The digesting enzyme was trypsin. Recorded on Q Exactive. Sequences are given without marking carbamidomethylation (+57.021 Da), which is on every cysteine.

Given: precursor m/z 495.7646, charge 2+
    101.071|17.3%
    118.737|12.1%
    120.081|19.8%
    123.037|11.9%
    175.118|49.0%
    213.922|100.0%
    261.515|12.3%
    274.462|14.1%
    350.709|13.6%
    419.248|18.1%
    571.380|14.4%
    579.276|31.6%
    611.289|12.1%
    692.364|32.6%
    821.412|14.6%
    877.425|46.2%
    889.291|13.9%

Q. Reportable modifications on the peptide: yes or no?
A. Nope.

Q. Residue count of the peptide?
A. Length: 8 residues.

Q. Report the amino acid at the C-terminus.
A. Arginine (R).

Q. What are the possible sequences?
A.
1) IGQLCMLR | 0.99

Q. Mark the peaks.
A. immonium Q 101.071 | y1 175.118 | y3 419.248 | y4 579.276 | y5 692.364 | y7 877.425

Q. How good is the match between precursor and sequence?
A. The theoretical m/z is 495.7648, which gives an error of -0.4 ppm.